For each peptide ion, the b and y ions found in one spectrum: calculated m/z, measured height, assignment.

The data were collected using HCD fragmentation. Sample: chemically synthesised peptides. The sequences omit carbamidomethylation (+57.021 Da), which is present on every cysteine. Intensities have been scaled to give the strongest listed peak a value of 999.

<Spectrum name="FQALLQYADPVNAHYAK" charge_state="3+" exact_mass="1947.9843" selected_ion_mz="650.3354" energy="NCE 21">
<mzs>147.113 276.134 347.171 450.240 460.255 624.804 688.833 745.375 801.917 802.421 837.436 899.473 901.465 901.947 1014.500 1085.537</mzs>
<intensities>89 454 179 293 102 165 172 257 226 213 999 190 164 130 104 123</intensities>
<label>"y1" "b2" "b3" "y8²⁺" "b4" "y11²⁺" "y12²⁺" "y13²⁺" "y14²⁺" "y7" "y15²⁺" "y8" "y16²⁺" "b16²⁺" "y9" "y10"</label>
</Spectrum>

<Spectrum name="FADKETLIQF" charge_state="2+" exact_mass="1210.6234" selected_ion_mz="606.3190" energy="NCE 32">
<mzs>166.086 219.113 294.145 334.140 346.666 403.208 407.229 459.750 462.235 591.277 692.325 805.409 918.493 993.525 1046.552 1064.562</mzs>
<intensities>378 95 252 53 9 35 23 10 93 166 271 999 373 37 28 15</intensities>
<label>"y1" "b2" "y2" "b3" "b6²⁺" "b7²⁺" "y3" "b8²⁺" "b4" "b5" "b6" "b7" "b8" "y8" "b9" "y9"</label>
</Spectrum>

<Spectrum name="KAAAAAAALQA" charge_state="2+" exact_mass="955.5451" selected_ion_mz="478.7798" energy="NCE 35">
<mzs>200.139 218.114 242.648 271.176 278.166 313.685 331.198 342.214 370.227 402.235 413.251 484.288 555.325 626.362 739.446 867.505</mzs>
<intensities>19 192 7 44 99 91 28 85 11 2 120 219 469 999 202 5</intensities>
<label>"b2" "y2" "b6²⁺" "b3" "b7²⁺" "b8²⁺" "y3" "b4" "b9²⁺" "y4" "b5" "b6" "b7" "b8" "b9" "b10"</label>
</Spectrum>

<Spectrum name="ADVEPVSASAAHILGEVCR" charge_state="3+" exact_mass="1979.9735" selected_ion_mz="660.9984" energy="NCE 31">
<mzs>175.119 187.071 286.140 415.182 434.218 492.258 606.811 620.282 642.330 685.846 698.336 733.366 735.380 783.906 846.450 848.428 955.475 983.509 1054.546 1125.583 1212.615</mzs>
<intensities>63 77 267 76 34 38 72 116 92 316 27 132 118 999 82 135 69 86 51 34 44</intensities>
<label>"y1" "b2" "b3" "b4" "y3" "y8²⁺" "y11²⁺" "y5" "y12²⁺" "y13²⁺" "b7" "y6" "y14²⁺" "y15²⁺" "y7" "y16²⁺" "y18²⁺" "y8" "y9" "y10" "y11"</label>
</Spectrum>

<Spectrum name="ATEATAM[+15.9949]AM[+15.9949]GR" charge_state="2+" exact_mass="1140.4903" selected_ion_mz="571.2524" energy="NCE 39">
<mzs>173.092 175.119 232.140 302.135 334.646 379.176 385.170 450.213 597.248 668.285 769.333 840.370 969.413</mzs>
<intensities>999 528 313 399 58 181 172 622 352 462 406 325 140</intensities>
<label>"b2" "y1" "y2" "b3" "y6²⁺" "y3" "y7²⁺" "y4" "y5" "y6" "y7" "y8" "y9"</label>
</Spectrum>

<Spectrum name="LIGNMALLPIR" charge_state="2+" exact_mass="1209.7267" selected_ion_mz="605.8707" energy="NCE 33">
<mzs>175.119 227.175 284.197 288.203 385.256 398.240 407.254 498.340 529.280 549.329 600.317 611.424 682.461 713.401 813.502 927.544 984.566 1097.650</mzs>
<intensities>71 250 59 9 354 47 5 236 33 10 39 319 483 14 179 89 999 47</intensities>
<label>"y1" "b2" "b3" "y2" "y3" "b4" "y7²⁺" "y4" "b5" "y10²⁺" "b6" "y5" "y6" "b7" "y7" "y8" "y9" "y10"</label>
</Spectrum>

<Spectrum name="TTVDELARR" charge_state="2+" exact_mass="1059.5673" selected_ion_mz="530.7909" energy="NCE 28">
<mzs>175.119 203.103 258.174 322.696 331.220 380.209 402.257 417.198 429.743 480.267 515.341 644.384 759.411 858.479 886.463</mzs>
<intensities>297 194 53 999 39 54 45 75 139 110 81 80 130 70 280</intensities>
<label>"y1" "b2" "y4²⁺" "y5²⁺" "y2" "y6²⁺" "y3" "b4" "y7²⁺" "y8²⁺" "y4" "y5" "y6" "y7" "b8"</label>
</Spectrum>